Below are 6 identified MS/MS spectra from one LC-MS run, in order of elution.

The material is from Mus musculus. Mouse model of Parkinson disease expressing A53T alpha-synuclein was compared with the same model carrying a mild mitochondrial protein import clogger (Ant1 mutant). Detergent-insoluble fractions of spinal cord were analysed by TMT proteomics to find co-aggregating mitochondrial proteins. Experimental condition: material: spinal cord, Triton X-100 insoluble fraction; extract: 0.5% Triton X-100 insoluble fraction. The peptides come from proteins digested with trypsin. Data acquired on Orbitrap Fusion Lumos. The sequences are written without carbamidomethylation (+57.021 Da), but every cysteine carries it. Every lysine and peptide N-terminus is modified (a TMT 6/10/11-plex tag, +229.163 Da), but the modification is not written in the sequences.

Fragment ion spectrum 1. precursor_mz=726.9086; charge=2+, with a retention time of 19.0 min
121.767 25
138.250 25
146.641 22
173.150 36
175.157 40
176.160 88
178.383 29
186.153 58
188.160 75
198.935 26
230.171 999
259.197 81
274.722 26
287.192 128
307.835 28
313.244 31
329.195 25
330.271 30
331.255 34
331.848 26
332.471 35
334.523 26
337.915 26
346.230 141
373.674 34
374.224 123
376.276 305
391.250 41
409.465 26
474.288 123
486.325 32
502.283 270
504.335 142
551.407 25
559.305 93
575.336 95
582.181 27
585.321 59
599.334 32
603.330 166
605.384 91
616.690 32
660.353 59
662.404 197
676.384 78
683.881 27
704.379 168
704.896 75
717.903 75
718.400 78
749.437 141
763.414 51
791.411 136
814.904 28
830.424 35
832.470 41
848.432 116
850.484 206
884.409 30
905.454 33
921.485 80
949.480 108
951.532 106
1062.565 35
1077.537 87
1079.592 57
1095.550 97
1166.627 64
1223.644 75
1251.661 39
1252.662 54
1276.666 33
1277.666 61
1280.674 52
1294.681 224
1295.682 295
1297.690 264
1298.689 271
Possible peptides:
- GSQTTSGTQK (high)
PTMs: only the fixed ones
Precursor error: +2.8 ppm
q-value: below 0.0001
Protein's organism: Mus musculus
Peak identities: y_1 376.276 | y_2 504.335 | y_3 605.384 | y_4 662.404 | y_5 749.437 | y_6 850.484 | y_7 951.532 | y_8 1079.592 | y_9 1166.627 | b_1 287.192 | b_2 374.224 | b_3 502.283 | b_4 603.330 | b_5 704.379 | b_6 791.411 | b_7 848.432 | b_8 949.480 | b_9 1077.537 | y_2-18 486.325 | y_6-18 832.470 | y_8-17 1062.565 | b_4-18 585.321 | b_7-18 830.424 | a_1 259.197 | a_2 346.230 | a_3 474.288 | a_4 575.336 | a_5 676.384 | a_6 763.414 | a_8 921.485 | p-18^2 717.903 | p-17^2 718.400 | tag ion 230.171

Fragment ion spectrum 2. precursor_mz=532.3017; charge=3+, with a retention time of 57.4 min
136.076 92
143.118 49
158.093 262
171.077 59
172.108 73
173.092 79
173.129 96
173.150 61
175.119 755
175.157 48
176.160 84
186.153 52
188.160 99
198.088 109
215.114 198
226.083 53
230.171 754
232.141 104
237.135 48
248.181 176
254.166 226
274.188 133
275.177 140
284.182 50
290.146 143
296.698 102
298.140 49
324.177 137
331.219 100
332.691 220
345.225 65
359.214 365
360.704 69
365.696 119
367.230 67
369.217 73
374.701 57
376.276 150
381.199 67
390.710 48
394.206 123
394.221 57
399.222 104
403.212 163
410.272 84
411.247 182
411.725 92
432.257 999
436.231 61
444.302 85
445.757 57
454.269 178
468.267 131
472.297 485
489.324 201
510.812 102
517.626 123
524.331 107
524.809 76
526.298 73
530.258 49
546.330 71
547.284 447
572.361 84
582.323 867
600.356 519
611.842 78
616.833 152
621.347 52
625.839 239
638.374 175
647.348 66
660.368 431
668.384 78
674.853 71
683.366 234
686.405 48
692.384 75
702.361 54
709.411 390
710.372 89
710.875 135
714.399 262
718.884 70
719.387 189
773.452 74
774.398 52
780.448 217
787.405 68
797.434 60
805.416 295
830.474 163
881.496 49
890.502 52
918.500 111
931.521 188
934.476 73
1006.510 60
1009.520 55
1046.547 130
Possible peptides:
- ELQNTAANLHVR (high)
PTMs: only the fixed ones
Precursor error: +2.7 ppm
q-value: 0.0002
Protein's organism: Mus musculus
Peak identities: y_1 175.119 | y_2 274.188 | y_3 411.247 | y_4 524.331 | y_5 638.374 | y_6 709.411 | y_7 780.448 | y_8 881.496 | b_1 359.214 | b_2 472.297 | b_3 600.356 | b_4 714.399 | y_1-17 158.093 | y_3-17 394.221 | y_5-17 621.347 | y_6-17 692.384 | b_5-18 797.434 | a_1 331.219 | a_2 444.302 | a_3 572.361 | a_4 686.405 | p-18^3 526.298 | int(ANLH) 436.231 | tag ion 230.171

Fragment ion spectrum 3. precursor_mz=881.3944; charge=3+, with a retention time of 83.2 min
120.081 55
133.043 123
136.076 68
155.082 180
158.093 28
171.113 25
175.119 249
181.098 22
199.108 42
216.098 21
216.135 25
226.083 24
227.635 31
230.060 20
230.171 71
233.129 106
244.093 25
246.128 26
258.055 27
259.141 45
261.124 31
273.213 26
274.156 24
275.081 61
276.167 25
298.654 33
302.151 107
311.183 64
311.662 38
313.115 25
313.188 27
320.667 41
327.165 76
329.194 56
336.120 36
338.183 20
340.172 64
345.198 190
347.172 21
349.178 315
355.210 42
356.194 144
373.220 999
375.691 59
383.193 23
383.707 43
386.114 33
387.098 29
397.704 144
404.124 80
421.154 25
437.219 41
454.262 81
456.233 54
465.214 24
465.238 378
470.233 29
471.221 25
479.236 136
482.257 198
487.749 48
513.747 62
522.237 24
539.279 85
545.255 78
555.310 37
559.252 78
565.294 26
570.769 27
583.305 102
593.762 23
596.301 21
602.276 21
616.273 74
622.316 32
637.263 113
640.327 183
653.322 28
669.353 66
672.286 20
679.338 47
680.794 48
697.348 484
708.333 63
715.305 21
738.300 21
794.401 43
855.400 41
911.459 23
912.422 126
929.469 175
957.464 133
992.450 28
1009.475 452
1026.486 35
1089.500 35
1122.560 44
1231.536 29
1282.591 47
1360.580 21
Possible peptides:
- DHTGGPYCNECLPGFYGDPTR (high)
PTMs: only the fixed ones
Precursor error: +3.2 ppm
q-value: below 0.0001
Protein's organism: Mus musculus
Peak identities: y_1 175.119 | y_2 276.167 | y_3 373.220 | y_6 708.333 | y_7 855.400 | y_8 912.422 | y_9 1009.475 | y_10 1122.560 | y_11 1282.591 | b_1 345.198 | b_2 482.257 | b_3 583.305 | b_4 640.327 | b_4^2 320.667 | b_5 697.348 | b_5^2 349.178 | b_6 794.401 | b_6^2 397.704 | b_7 957.464 | b_7^2 479.236 | b_8^2 559.252 | b_9 1231.536 | b_9^2 616.273 | b_10 1360.580 | b_10^2 680.794 | y_1-17 158.093 | y_2-17 259.141 | y_3-18 355.210 | y_3-17 356.194 | y_4-18 470.233 | y_4-17 471.221 | y_9-17 992.450 | b_3-18 565.294 | b_4-18 622.316 | b_4-18^2 311.662 | b_5-18 679.338 | b_5-18^2 340.172 | b_10-17^2 672.286 | a_2 454.262 | a_3 555.310 | a_5 669.353 | a_7 929.469 | int(GP) 155.082 | int(PT-28) 171.113 | int(PT-18) 181.098 | int(PT) 199.108 | int(TGG) 216.098 | int(NE-18) 226.083 | int(PY-28) 233.129 | int(NE) 244.093 | int(PY) 261.124 | int(CN) 275.081 | int(PGF) 302.151 | int(YGD) 336.120 | int(CNE-18) 386.114 | int(CNE) 404.124 | int(PYC) 421.154 | int(PGFY) 465.214 | int(PGFYG) 522.237 | int(PGFYGD) 637.263 | immonium F 120.081 | immonium C(cam) 133.043 | immonium Y 136.076 | tag ion 230.171

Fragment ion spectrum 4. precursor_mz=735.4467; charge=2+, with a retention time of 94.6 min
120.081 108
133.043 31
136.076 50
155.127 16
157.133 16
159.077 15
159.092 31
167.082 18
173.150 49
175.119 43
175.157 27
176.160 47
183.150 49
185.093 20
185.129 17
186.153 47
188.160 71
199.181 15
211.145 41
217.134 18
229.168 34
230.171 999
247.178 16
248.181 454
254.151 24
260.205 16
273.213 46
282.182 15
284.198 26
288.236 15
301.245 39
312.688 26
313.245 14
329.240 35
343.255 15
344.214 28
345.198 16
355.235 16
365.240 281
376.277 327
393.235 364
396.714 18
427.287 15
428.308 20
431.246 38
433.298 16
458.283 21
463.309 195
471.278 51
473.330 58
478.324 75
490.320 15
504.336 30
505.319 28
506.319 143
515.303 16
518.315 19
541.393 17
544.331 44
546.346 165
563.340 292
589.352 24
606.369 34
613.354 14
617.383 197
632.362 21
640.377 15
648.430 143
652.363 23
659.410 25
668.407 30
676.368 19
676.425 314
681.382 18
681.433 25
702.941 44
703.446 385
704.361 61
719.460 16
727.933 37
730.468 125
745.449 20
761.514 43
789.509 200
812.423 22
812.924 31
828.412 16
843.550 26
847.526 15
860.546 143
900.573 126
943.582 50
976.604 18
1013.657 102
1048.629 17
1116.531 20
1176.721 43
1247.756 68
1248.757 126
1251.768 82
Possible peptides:
- YLGLLAM(ox)SK (high)
PTMs: oxidation on M7
Precursor error: +4.0 ppm
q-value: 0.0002
Protein's organism: Mus musculus
Peak identities: y_1 376.277 | y_2 463.309 | y_4 681.382 | b_1 393.235 | b_2 506.319 | b_3 563.340 | b_4 676.425 | b_5 789.509 | b_6 860.546 | y_3-64 546.346 | y_4-64 617.383 | y_5-64 730.468 | y_6-64 843.550 | y_7-64 900.573 | y_8-64 1013.657 | b_7-64 943.582 | a_1 365.240 | a_2 478.324 | a_4 648.430 | a_5 761.514 | p-64^2 703.446 | int(LGL) 284.198 | int(GLLA) 355.235 | immonium Y 136.076 | tag ion 230.171

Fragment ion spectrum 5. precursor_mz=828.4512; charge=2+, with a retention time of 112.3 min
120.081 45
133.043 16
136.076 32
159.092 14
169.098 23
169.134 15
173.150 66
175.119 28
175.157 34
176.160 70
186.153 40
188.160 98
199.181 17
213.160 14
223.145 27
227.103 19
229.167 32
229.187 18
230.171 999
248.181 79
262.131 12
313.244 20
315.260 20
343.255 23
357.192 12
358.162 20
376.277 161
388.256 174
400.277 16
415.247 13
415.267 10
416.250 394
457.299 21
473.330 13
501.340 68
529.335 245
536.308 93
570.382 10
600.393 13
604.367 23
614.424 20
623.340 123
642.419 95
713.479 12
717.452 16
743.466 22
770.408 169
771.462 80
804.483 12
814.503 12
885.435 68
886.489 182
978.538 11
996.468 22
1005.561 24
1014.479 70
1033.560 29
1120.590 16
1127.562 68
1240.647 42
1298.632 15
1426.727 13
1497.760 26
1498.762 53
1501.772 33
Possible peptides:
- WLLEDFSCK (high)
PTMs: only the fixed ones
Precursor error: +5.1 ppm
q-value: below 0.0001
Protein's organism: Mus musculus
Peak identities: y_1 376.277 | y_2 536.308 | y_3 623.340 | y_4 770.408 | y_5 885.435 | y_6 1014.479 | y_7 1127.562 | y_8 1240.647 | b_1 416.250 | b_2 529.335 | b_3 642.419 | b_4 771.462 | b_5 886.489 | b_6 1033.560 | b_7 1120.590 | y_6-18 996.468 | a_1 388.256 | a_2 501.340 | a_3 614.424 | a_4 743.466 | a_6 1005.561 | int(LED) 358.162 | immonium F 120.081 | immonium C(cam) 133.043 | immonium W 159.092 | tag ion 230.171

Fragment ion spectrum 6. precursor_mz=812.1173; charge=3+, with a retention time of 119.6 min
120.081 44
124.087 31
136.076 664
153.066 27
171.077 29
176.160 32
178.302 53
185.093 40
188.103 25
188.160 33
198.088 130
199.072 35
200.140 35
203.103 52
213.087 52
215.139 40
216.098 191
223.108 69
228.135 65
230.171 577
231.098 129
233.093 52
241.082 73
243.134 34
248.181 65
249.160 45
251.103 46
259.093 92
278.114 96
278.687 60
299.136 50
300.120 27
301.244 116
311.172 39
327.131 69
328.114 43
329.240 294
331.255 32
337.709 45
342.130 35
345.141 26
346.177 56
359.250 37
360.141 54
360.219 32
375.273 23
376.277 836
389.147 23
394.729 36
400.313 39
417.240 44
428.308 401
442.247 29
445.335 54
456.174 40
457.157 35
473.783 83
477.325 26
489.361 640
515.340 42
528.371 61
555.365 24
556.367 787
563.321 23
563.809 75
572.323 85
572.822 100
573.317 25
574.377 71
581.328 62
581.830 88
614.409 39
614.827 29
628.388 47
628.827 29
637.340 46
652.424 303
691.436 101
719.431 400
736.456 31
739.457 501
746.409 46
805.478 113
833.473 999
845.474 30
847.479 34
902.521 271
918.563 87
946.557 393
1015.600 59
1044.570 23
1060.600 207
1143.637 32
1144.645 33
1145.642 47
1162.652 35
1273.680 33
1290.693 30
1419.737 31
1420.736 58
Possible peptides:
- VVQYNINTEELYSYLK (high)
PTMs: only the fixed ones
Precursor error: +4.2 ppm
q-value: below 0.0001
Protein's organism: Mus musculus
Peak identities: y_1 376.277 | y_2 489.361 | y_3 652.424 | y_4 739.457 | y_5 902.521 | y_6 1015.600 | y_7 1144.645 | y_7^2 572.822 | y_8 1273.680 | b_1 329.240 | b_2 428.308 | b_3 556.367 | b_4 719.431 | b_5 833.473 | b_6 946.557 | b_7 1060.600 | b_9 1290.693 | b_10 1419.737 | y_1-17 359.250 | b_8-18 1143.637 | a_1 301.244 | a_2 400.313 | a_3 528.371 | a_4 691.436 | a_5 805.478 | a_6 918.563 | int(NT-28) 188.103 | int(NT-18) 198.088 | int(VQ-28) 200.140 | int(TE-28) 203.103 | int(TE-18) 213.087 | int(EL-28) 215.139 | int(NT) 216.098 | int(YS-28) 223.108 | int(VQ) 228.135 | int(TE) 231.098 | int(YS-18) 233.093 | int(EE-18) 241.082 | int(EL) 243.134 | int(YS) 251.103 | int(EE) 259.093 | int(YN) 278.114 | int(NTE-18) 327.131 | int(TEE-18) 342.130 | int(NTE) 345.141 | int(TEE) 360.141 | immonium Y 136.076 | tag ion 230.171 | y_7 M+1 1145.642